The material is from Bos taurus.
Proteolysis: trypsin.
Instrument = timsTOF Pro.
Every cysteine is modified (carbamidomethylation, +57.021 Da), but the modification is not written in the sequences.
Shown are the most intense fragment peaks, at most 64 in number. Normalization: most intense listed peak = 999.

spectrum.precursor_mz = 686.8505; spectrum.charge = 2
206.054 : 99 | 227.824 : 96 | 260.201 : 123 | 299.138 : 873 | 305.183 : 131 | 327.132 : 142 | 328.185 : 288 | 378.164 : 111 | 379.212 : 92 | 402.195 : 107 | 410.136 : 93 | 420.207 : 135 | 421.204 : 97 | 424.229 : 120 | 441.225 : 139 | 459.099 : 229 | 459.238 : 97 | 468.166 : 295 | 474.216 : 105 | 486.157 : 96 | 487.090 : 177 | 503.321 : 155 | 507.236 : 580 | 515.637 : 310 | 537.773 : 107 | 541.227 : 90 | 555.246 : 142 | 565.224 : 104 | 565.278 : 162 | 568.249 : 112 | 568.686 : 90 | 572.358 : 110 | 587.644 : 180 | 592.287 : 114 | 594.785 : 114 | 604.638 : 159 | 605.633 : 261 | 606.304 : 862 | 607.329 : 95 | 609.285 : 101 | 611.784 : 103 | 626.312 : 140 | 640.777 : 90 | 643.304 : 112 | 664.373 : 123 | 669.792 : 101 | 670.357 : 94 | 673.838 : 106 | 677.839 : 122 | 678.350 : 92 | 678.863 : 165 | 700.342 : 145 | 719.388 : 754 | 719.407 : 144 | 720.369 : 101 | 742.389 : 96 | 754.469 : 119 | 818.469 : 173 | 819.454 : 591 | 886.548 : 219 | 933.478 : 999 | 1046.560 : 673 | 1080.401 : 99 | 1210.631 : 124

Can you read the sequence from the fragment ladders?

Precursor m/z = 686.8505, charge = 2+, neutral mass = 1371.686 Da.

y series read C-terminus first; origin at water plus a proton (19.018):
y(n) 305.183: +286.165 = a gap, left open
y(n) 420.207: +115.024 = D
y(n) 507.236: +87.029 = S
y(n) 606.304: +99.068 = V
y(n) 719.388: +113.084 = L/I
y(n) 818.469: +99.081 = V
y(n) 933.478: +115.009 = D
y(n) 1046.560: +113.082 = L/I
End of the y ladder to MH+: 326.13 = a mass that would fit Y + Y

Here is the b series, read from the N-terminus and starting from a proton (1.007):
b2 327.132: +326.125 = a mass that would fit Y + Y
b4 555.246: +228.114 = perhaps D + L/I, or E + V (order unknown)

These singly charged ions give only part of the sequence: {326.125}LDVLVSD{286.165}. L is written for L/I.

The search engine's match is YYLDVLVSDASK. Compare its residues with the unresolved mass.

326.125 Da is YY, whose residues add up to 326.127.
286.165 Da is ASK, whose residues add up to 286.164.
The whole peptide comes to 1371.692 Da, against 1371.686 measured.

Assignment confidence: almost certain, 99%
Annotation: a2 (299.138) | y3 (305.183) | b2 (327.132) | internal LDV (328.185) | y4-H2O (402.195) | y4 (420.207) | y5 (507.236) | b4 (555.246) | y6 (606.304) | prec-H2O++ (677.839) | prec-NH3++ (678.350) | y7 (719.388) | y8 (818.469) | y9 (933.478) | y10 (1046.560)